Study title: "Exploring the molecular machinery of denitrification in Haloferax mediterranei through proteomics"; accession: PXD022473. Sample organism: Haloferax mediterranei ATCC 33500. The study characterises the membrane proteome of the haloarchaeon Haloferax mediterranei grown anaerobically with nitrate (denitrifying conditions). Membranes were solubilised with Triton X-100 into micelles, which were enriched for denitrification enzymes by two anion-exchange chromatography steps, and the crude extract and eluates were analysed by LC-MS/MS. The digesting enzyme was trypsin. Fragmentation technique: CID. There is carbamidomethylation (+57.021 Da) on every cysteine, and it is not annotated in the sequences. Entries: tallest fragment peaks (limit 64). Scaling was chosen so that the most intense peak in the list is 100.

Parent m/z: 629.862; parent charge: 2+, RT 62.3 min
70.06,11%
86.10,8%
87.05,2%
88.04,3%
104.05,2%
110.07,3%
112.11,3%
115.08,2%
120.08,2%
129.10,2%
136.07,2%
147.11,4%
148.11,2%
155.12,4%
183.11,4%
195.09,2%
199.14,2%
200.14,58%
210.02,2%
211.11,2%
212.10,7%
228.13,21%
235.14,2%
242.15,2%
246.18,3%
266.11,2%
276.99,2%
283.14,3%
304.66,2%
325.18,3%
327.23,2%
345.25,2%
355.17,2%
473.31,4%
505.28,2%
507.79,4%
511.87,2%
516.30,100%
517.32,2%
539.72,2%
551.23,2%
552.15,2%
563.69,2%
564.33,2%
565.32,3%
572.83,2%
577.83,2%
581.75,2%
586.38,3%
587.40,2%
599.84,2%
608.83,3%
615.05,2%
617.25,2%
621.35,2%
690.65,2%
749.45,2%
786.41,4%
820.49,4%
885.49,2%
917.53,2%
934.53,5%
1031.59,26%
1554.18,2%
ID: NLPNAYIQVVK
How sure: almost certain
Could also be: none
Modifications: none
Explained intensity: 79%
Cleavages seen: 9 of 10
Residues whose order the peaks leave open: Y6-I7
Ions assigned: y9(2+) at 516.30; a2 at 200.14; y9 at 1031.59; b2 at 228.13; P immonium at 70.06; L/I immonium at 86.10; int. PN at 212.10; y8 at 934.53; y1 at 147.11; y7 at 820.49; y9-NH3(2+) at 507.79; b7 at 786.41; y4 at 473.31; int. PNA at 283.14; y2 at 246.18; b3 at 325.18; a1 at 87.05; y10(2+) at 572.83; int. VV at 199.14; y10-NH3(2+) at 564.33; b2-NH3 at 211.11; int. IQ at 242.15; y6 at 749.45; y3 at 345.25; Y immonium at 136.07; p-NH3(2+) at 621.35; y1-H2O at 129.10; y8-NH3 at 917.53